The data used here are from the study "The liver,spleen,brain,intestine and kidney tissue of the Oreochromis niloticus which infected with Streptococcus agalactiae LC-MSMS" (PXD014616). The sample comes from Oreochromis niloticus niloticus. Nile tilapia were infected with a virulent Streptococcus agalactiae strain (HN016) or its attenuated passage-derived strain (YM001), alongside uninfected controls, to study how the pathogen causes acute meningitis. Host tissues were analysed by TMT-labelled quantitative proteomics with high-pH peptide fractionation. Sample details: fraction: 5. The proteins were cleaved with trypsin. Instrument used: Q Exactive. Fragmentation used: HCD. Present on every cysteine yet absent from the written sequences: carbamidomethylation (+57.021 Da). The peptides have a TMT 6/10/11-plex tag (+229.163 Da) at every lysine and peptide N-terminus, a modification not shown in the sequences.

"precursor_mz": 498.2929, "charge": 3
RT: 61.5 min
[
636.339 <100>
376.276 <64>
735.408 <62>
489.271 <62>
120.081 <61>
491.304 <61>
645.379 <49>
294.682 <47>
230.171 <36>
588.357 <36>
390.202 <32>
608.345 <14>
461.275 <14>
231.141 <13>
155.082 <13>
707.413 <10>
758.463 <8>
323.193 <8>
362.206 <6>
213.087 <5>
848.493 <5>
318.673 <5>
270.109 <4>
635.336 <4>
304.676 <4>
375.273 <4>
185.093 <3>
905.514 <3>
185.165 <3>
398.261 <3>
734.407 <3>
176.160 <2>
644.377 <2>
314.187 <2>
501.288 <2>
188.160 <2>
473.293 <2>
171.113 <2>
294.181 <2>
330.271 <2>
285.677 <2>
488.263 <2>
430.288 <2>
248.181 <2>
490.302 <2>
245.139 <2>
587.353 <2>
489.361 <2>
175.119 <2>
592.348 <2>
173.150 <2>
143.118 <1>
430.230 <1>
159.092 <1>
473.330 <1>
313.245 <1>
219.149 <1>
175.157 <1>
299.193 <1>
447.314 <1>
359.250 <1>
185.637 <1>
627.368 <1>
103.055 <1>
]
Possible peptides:
1) CVFVIGPDK (99%)
Elemental formula: C63[13C]8H115N13[15N]2O17S
Calculated mass: 1491.8525 Da
Mass error: +2.9 ppm
Cleavages seen: 8 of 8
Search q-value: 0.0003
Protein match: Peroxiredoxin-6 (prdx6, A0A669EA08)
Taxon: Oreochromis niloticus
Observed mass: 1491.857 Da
Marked peaks: 376.28 [y1] | 491.30 [y2] | 588.36 [y3] | 294.68 [y3++] | 645.38 [y4] | 323.19 [y4++] | 758.46 [y5] | 390.20 [b1] | 489.27 [b2] | 636.34 [b3] | 735.41 [b4] | 848.49 [b5] | 905.51 [b6] | 359.25 [y1-NH3] | 473.29 [y2-H2O] | 285.68 [y3-H2O++] | 627.37 [y4-H2O] | 314.19 [y4-H2O++] | 362.21 [a1] | 461.28 [a2] | 608.35 [a3] | 707.41 [a4] | 143.12 [internal-IG-CO] | 155.08 [internal-GP] | 171.11 [internal-IG] | 185.09 [internal-PD-CO] | 213.09 [internal-PD] | 270.11 [internal-GPD] | 120.08 [F immonium] | 230.17 [tag ion]